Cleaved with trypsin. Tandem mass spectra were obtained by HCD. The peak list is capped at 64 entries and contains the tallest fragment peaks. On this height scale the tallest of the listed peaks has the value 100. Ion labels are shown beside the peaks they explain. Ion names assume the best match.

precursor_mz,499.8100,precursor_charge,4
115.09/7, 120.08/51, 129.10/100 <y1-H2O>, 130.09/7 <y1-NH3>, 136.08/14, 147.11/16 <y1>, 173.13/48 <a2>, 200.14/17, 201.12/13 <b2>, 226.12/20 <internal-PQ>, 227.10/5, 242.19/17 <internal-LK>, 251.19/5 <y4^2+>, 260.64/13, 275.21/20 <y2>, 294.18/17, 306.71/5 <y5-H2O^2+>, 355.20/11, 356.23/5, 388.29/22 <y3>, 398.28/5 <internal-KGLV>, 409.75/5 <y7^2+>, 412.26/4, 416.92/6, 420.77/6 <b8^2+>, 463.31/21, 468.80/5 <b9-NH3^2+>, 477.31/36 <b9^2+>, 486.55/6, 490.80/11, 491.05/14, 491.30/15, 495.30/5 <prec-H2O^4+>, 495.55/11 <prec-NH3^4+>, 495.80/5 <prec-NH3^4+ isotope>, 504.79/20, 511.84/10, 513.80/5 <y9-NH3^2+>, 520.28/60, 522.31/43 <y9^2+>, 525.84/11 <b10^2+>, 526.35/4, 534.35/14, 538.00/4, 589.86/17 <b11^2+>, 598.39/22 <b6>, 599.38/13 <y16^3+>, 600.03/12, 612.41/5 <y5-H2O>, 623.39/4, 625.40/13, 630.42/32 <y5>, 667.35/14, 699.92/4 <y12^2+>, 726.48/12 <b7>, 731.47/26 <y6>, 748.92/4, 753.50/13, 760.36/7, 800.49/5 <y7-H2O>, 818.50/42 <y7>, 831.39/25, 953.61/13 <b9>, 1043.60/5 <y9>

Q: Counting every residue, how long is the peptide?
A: Its length is 18 residues.

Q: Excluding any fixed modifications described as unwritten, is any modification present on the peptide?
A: No, none.

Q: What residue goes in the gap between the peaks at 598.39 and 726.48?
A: Observed difference: 128.09. Matching residue: lysine (K). Residue mass: 128.09.

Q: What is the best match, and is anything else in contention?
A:
1) SLKGLVKNIPQSTEILKK	0.99

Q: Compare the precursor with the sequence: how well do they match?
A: Referenced to the computed m/z of 499.8096, the error is +0.8 ppm.

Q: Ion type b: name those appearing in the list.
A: b2, b6, b7, b8, b9, b10 and b11.

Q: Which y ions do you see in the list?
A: y1, y2, y3, y4, y5, y6, y7, y9, y12 and y16.

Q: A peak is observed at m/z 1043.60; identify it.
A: mz=1043.60; ion=y9; description=the last 9 residues (PQSTEILKK), charge 1+